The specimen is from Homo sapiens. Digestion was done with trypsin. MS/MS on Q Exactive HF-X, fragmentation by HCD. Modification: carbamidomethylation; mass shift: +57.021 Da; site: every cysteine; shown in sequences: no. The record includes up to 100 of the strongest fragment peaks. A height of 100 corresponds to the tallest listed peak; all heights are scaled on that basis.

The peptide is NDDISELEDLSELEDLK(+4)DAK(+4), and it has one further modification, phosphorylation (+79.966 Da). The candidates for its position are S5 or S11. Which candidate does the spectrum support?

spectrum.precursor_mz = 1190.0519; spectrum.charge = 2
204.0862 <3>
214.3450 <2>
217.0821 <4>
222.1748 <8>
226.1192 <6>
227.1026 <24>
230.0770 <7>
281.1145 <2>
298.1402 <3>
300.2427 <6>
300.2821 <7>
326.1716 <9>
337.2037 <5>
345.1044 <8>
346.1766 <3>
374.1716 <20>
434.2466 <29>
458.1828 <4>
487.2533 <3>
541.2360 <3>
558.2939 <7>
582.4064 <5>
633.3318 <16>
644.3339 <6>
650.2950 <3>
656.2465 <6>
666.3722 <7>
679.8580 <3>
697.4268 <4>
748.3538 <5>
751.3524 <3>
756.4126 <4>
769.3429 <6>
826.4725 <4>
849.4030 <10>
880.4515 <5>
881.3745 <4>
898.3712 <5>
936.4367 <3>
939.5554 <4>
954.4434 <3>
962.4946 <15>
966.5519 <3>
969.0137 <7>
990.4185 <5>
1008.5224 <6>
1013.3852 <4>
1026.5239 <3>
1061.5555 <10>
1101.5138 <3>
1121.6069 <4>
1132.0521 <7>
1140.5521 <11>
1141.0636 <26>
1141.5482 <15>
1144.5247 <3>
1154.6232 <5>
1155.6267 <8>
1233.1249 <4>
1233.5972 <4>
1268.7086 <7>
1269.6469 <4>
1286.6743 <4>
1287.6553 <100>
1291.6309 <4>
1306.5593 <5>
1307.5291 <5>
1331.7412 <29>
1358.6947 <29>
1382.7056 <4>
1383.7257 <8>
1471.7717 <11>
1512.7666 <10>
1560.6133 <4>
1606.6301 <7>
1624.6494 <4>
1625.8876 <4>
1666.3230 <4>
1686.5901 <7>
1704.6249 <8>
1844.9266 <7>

y10 at 1155.6267, y12 at 1383.7257 and y13 at 1512.7666 can be explained by S5 but not by S11. The residue carrying it is S5: NDDIS(ph)ELEDLSELEDLK(+4)DAK(+4).

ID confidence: 99%
Fragment matches: y2 222.17; b2 230.08; y3 337.20; b3 345.10; b4 458.18; y5 582.41; b6-H3PO4 656.25; y6 697.43; b7-H3PO4 769.34; y7 826.47; b8-H3PO4 898.37; y8 939.56; y17-H3PO4++ 969.01; y18-H3PO4++ 1026.52; precursor-H3PO4++ 1141.06; y10 1155.63; y11 1268.71; y12 1383.73; y13 1512.77; y14 1625.89